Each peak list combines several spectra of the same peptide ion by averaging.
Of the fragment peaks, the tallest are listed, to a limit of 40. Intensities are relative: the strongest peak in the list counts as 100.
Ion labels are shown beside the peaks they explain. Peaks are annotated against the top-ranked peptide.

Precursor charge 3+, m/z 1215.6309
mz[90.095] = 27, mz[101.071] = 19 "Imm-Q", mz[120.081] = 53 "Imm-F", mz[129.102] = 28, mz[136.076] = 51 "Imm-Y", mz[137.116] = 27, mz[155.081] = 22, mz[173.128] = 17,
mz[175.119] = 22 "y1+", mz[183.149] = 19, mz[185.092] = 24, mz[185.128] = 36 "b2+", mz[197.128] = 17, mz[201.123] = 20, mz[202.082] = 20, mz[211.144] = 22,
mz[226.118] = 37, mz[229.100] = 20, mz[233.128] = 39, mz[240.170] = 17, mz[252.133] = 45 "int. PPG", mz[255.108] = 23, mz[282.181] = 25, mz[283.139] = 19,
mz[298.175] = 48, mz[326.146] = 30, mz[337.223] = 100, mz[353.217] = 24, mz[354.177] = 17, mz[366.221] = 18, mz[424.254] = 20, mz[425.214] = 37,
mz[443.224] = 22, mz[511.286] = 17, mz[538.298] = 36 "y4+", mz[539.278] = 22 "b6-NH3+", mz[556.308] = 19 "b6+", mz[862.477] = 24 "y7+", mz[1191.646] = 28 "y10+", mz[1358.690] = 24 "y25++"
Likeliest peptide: IAANSVIPYPPGIPMLLSGENFGDKNSPQVSYLR
Assignment confidence: 60%

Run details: The sample originates from Escherichia coli. MS/MS fragmentation: HCD.